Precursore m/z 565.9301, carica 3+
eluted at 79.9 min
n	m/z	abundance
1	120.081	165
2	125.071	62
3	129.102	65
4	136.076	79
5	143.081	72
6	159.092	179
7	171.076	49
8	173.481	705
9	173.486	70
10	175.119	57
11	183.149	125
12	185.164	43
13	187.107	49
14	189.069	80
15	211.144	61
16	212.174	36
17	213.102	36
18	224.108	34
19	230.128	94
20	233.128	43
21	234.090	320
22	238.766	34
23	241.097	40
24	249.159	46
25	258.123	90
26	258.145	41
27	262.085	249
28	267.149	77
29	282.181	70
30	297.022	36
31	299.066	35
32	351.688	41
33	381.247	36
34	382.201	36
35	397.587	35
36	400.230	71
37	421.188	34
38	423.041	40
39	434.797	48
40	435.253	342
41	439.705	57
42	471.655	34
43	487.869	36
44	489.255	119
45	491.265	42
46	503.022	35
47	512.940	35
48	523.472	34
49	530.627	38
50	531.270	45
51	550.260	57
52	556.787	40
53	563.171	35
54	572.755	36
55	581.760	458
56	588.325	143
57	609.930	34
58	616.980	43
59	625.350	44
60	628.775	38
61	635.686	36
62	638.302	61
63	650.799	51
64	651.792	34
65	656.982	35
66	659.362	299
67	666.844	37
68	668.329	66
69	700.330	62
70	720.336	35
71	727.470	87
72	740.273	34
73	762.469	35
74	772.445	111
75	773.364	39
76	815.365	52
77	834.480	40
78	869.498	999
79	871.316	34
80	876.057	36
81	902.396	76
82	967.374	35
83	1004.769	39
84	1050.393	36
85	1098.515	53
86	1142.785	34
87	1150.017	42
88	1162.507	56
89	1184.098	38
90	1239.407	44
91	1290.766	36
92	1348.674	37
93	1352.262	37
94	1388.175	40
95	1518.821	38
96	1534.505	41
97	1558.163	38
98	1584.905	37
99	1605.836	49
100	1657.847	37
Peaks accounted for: 175.119 [y1+] | 400.230 [y4+] | 531.270 [y5+] | 668.329 [y6+] | 815.365 [y7+] | 902.396 [y8+] | 1162.507 [y10+] | 581.760 [y10++] | 638.302 [y11++] | 258.123 [b2+] | 421.188 [b3+] | 1098.515 [y10-CH4SO+] | 572.755 [y10-H2O++] | 230.128 [a2+] | 136.076 [immonium Y] | 159.092 [immonium W]
Suggested sequence: WAYLPYSM[Oxidation]HMAGPR
Estimated confidence: firm
Close rivals: -
Modifications: oxidation on M8
Elemental formula: C78H110N20O19S2
Calculated monoisotopic mass: 1694.7698 Da
Intensity explained: 18%
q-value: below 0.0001
Order not shown by the fragments: W1-A2, P5-Y6, A11-P13

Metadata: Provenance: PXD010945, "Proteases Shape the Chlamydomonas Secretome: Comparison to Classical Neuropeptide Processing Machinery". Biological source: Chlamydomonas reinhardtii. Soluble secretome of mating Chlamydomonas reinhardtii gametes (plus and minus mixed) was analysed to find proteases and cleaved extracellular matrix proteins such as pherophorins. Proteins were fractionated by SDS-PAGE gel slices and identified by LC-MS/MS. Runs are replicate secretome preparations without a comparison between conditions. Sample conditions: material: soluble secretome of mating gametes; extract: SDS-PAGE gel slice, tryptic digest. Cleaved with trypsin. Note that the data were acquired on Orbitrap Fusion with HCD fragmentation.